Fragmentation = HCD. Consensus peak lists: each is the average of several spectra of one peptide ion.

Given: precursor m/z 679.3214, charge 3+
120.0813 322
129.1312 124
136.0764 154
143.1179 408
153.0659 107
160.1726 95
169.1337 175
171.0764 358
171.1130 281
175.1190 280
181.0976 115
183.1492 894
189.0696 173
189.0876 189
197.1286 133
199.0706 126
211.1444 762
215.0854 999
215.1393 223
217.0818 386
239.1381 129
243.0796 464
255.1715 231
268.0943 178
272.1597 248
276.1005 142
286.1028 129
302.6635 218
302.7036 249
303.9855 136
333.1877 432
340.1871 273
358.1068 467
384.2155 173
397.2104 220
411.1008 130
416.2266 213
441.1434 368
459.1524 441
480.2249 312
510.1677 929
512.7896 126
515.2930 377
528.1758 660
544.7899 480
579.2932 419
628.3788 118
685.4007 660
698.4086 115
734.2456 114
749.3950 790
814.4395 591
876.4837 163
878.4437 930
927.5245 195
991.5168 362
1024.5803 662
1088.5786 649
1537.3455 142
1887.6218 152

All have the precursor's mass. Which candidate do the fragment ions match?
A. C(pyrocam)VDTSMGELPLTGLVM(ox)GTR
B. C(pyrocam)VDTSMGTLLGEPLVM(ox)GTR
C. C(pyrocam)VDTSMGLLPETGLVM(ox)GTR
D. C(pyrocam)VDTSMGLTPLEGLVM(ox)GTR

Pick D, C(pyrocam)VDTSMGLTPLEGLVM(ox)GTR.

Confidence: 99%
Ion assignments: internal GL-28 143.1179; internal TS-18 171.0764; internal GL 171.1130; y1 175.1190; internal PL-28 183.1492; internal MG 189.0696; internal TS 189.0876; internal LT-18 197.1286; internal DT-18 199.0706; internal PL 211.1444; a2 215.0854; internal LT 215.1393; internal DT 217.0818; b2 243.0796; internal GLT 272.1597; internal SMG 276.1005; y3 333.1877; internal PLE 340.1871; b3 358.1068; internal PLEG 397.2104; y4-64 416.2266; b4-18 441.1434; b4 459.1524; y4 480.2249; y10-64^2 512.7896; y5-64 515.2930; b5-18 528.1758; y10^2 544.7899; y5 579.2932; y6-64 628.3788; y7-64 685.4007; b7 734.2456; y7 749.3950; y8-64 814.4395; y8 878.4437; y9-64 927.5245; y9 991.5168; y10-64 1024.5803; y10 1088.5786